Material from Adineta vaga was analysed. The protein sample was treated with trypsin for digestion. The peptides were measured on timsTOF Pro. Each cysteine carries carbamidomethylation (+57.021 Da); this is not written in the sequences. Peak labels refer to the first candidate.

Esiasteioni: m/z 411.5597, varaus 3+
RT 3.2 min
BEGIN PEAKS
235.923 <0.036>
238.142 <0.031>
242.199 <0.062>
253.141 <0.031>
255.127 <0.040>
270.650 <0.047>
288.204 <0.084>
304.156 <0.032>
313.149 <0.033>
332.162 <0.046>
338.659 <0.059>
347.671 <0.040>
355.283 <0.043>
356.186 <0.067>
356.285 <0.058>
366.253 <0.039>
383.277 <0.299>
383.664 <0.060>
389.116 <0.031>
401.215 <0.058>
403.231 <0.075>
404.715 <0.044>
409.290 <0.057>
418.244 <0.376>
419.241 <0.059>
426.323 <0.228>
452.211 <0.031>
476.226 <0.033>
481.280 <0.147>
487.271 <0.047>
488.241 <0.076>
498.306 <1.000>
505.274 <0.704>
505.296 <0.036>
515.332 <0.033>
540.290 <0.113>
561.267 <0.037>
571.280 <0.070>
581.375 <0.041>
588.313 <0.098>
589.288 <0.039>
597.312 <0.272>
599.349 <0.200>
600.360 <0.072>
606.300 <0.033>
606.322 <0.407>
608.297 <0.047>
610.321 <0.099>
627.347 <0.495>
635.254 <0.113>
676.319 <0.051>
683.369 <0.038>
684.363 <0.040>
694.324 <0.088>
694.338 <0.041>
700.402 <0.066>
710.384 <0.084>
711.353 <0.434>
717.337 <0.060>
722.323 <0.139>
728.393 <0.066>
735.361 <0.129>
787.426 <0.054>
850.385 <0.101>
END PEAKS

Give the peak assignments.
[(418.244, "y3 +KDR"), (505.274, "y4 +S"), (253.141, "y4(2+)"), (606.322, "y5 +T"), (735.361, "y6 +E"), (850.385, "y7 +D"), (383.277, "b3 +RII"), (498.306, "b4 +D"), (627.347, "b5 +E"), (728.393, "b6 +T"), (401.215, "y3-NH3"), (588.313, "y5-H2O"), (366.253, "b3-NH3"), (481.280, "b4-NH3"), (610.321, "b5-NH3"), (710.384, "b6-H2O"), (356.186, "b6-NH3(2+)"), (242.199, "a2"), (355.283, "a3"), (599.349, "a5"), (700.402, "a6")]

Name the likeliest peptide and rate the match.
RIIDETSKDR
Match probability: 99%

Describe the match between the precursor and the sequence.
Using the theoretical m/z of 411.5580, one obtains an error of +4.2 ppm.

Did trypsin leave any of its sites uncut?
The missed-cleavage count is 2, with no cut after R1 and K8.

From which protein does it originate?
Uncharacterized protein (EDS130_LOCUS3751, A0A813RD28, Adineta ricciae), residues 206 to 215 (shared; other genes: 3).